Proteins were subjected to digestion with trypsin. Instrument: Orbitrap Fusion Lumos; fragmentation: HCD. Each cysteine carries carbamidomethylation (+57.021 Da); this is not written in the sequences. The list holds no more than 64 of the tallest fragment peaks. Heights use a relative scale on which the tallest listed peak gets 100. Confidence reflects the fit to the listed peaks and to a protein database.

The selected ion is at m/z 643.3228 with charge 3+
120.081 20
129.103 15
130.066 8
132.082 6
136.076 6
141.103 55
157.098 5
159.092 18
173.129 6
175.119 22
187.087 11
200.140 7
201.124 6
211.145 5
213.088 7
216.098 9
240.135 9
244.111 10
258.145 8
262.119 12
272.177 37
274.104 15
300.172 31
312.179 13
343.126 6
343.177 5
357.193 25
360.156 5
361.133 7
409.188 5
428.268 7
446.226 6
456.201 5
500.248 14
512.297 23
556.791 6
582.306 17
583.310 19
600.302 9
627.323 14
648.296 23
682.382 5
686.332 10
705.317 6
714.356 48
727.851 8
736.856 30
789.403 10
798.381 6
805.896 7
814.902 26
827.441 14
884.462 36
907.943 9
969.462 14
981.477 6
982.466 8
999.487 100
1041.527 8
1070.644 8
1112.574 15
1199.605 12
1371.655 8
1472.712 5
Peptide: IWGVTGDSLN[+0.9840]GLSDSLHR
Confidence: near certain, 99%
Chemical formula: C83H130N24O29; Precursor mass error: +1.6 ppm; Intensity explained: 68%; Bond coverage: 15 of 17; Precursor neutral mass: 1926.947 Da
Labelled peaks:
129.103,int. GV-CO
157.098,int. GV
159.092,Imm-W
173.129,int. VT-CO
175.119,y1
201.124,int. VT
240.135,int. GVT-H2O
244.111,int. WG
258.145,int. GVT
272.177,a2
274.104,int. TGD
300.172,b2
312.179,y2
343.177,int. WGV
357.193,b3
500.248,y9 2+
512.297,y4
556.791,y10 2+
600.302,y11 2+
627.323,y5
686.332,y13 2+
714.356,y6
727.851,y14-H2O 2+
736.856,y14 2+
798.381,b8-H2O
805.896,y16-H2O 2+
814.902,y16 2+
827.441,y7
884.462,y8
907.943,y17 2+
981.477,y9-H2O
982.466,y9-NH3
999.487,y9
1112.574,y10
1199.605,y11
1371.655,y13
1472.712,y14